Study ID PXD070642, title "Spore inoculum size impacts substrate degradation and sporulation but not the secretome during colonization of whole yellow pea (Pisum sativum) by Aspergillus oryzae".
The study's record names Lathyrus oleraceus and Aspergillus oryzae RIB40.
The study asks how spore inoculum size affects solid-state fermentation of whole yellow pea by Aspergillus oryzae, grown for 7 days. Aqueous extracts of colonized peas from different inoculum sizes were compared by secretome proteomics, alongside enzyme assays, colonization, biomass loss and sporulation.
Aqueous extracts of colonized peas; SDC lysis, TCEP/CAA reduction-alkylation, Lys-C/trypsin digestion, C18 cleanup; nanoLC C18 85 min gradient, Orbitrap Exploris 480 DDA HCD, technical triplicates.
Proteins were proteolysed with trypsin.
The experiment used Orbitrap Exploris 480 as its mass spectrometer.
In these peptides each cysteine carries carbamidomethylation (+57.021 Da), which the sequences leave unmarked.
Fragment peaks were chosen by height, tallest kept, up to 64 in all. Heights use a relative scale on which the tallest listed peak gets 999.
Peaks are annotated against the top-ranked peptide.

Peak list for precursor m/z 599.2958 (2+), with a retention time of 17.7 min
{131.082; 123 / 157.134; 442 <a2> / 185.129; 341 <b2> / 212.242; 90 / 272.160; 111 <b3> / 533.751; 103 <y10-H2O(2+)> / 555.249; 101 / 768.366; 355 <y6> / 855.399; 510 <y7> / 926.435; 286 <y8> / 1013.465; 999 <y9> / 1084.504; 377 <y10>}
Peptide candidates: {"IASASSNYQTR": "very high, 99%"}
Molecular formula: C49H80N16O19; Intensity explained: 92%; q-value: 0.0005; From protein: DNA, SC003 (AO090003000935, Q2UK66); Location: 135-145